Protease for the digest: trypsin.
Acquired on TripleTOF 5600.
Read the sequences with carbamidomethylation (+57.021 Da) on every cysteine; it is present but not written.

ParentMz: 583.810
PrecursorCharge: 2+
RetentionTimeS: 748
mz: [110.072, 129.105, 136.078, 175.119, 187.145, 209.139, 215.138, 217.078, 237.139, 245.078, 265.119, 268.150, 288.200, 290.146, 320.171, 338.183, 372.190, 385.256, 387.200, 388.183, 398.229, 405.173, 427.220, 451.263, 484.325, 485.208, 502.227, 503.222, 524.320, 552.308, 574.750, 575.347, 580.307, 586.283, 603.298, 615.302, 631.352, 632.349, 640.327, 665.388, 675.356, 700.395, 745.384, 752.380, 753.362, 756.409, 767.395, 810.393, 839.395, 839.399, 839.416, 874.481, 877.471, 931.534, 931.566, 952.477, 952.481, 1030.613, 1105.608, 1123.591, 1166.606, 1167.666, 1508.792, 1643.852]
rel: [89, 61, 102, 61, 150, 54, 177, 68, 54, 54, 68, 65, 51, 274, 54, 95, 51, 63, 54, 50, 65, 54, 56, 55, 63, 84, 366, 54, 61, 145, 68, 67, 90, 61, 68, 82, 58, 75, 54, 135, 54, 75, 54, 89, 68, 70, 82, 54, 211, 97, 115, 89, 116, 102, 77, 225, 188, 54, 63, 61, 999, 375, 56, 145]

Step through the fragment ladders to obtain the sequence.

The 2+ precursor ion, m/z 583.810, has neutral mass 1165.605 Da.

y series, C-terminal end first, starting from the mass of water plus a proton (19.018):
y1 175.119: +156.101 = R
y2 290.146: +115.027 = D
y3 405.173: +115.027 = D
y4 502.227: +97.054 = P
y5 615.302: +113.075 = L/I
y6 752.380: +137.078 = H
y7 839.399: +87.019 = S
y8 952.481: +113.082 = L/I
Delta mass, final y ion to intact peptide (MH+): 214.13 = a gap consistent with L/I + T

b series, read from the N-terminus, starting from a proton (1.007):
b2 215.138: +214.131 = a gap consistent with L/I + T
b? 552.308: +337.170 = an unassigned stretch
b? 665.388: +113.080 = L/I
b? 877.471: +212.083 = a gap consistent with D + P
End of the b ladder to MH+ - H2O: 271.13 = a gap consistent with D + R

These singly charged ions give only part of the sequence: [214.131]LSHLPDDR. Any L could be I.

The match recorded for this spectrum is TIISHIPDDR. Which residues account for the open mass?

214.131 Da is TI, whose residues add up to 214.132.
The peptide's calculated mass is 1165.609 Da.

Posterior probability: 0.99
Ions assigned:
mz,ion
1166.606,parent
502.227,y4
290.146,y2
952.481,y8
215.138,b2
187.145,a2
552.308,b5
665.388,b6
877.471,b8
839.399,y7
338.183,internal ISH
110.072,immonium H
752.380,y6
485.208,y4-NH3
615.302,y5
175.119,y1
524.320,a5
451.263,internal IISH
320.171,internal ISH-H2O
405.173,y3